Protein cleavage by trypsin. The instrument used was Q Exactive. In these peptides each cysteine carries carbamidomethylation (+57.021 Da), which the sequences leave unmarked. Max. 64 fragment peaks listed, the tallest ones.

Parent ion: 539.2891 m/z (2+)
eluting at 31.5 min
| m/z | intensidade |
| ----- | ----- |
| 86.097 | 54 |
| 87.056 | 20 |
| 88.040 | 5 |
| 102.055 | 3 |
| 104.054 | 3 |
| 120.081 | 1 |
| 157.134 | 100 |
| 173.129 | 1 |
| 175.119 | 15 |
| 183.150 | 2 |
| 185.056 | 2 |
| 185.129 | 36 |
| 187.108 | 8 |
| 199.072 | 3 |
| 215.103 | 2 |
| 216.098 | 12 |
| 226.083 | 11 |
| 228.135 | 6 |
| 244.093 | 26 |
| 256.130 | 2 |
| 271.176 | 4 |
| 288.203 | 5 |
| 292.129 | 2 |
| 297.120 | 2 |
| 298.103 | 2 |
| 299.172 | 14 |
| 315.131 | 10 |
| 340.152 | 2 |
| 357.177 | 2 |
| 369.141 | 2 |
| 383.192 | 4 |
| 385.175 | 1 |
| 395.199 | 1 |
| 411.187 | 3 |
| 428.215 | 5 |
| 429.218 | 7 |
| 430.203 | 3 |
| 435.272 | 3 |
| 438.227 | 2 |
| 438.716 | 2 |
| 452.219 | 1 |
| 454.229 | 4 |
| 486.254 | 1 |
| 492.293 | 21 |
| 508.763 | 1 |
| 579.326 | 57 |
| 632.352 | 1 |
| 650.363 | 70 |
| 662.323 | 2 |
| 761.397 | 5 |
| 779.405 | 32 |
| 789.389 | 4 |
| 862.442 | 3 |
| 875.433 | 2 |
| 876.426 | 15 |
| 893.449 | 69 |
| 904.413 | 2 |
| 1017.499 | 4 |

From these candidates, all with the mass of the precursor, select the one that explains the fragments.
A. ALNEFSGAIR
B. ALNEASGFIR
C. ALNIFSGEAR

ALNEASGFIR, option B. Ion matches (b and y): 9 for A, 11 for B and 5 for C.

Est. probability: 0.99
Matched peaks: imm L/I 86.10; imm N 87.06; imm E 102.06; imm F 120.08; a2 157.13; y1 175.12; b2 185.13; internal ASG 216.10; internal NE-H2O 226.08; internal LN 228.14; internal NE 244.09; a3 271.18; y2 288.20; internal SGF 292.13; internal NEA-H2O 297.12; b3 299.17; internal NEA 315.13; internal LNE 357.18; b4-NH3 411.19; b4 428.22; y3 435.27; y8-H2O++ 438.23; y8-NH3++ 438.72; y4 492.29; y5 579.33; y6-H2O 632.35; y6 650.36; y7-H2O 761.40; y7 779.41; y8-H2O 875.43; y8-NH3 876.43; y8 893.45